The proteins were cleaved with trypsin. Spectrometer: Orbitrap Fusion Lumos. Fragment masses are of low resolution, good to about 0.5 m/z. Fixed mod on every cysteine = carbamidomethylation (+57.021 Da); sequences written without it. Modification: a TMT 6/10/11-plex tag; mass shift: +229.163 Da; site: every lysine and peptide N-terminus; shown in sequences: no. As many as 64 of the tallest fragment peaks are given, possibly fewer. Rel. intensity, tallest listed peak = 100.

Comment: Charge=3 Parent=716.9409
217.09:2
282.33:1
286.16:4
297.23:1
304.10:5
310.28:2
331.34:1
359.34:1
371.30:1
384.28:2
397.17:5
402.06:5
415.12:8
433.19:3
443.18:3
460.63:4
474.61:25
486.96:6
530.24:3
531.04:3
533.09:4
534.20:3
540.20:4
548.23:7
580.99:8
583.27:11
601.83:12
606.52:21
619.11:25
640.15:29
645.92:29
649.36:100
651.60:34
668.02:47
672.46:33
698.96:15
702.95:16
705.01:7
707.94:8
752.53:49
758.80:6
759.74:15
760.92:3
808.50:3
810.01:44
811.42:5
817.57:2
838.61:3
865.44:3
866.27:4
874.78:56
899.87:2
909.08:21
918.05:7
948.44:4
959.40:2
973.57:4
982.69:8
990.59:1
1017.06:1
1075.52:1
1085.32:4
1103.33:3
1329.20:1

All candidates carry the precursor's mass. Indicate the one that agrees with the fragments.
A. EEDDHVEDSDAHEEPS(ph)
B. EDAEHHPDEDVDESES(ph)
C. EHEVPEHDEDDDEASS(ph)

Option B. b and y ions matched to peaks: 2 for A, 15 for B and 5 for C.

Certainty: 0.98
Peak identities:
217.09 → y2-H3PO4
304.10 → y3-H3PO4
402.06 → y3
433.19 → y4-H3PO4
474.61 → b6^2+
531.04 → y4
548.23 → y5-H3PO4
580.99 → b8^2+
583.27 → b13^3+
606.52 → b14-H2O^3+
702.95 → b10^2+
752.53 → b11^2+
810.01 → b12^2+
811.42 → b5
838.61 → y14^2+
865.44 → b13-H2O^2+
874.78 → b13^2+
909.08 → b14-H2O^2+
918.05 → b14^2+
948.44 → b6
973.57 → b15-H2O^2+
982.69 → b15^2+
1103.33 → y10-H3PO4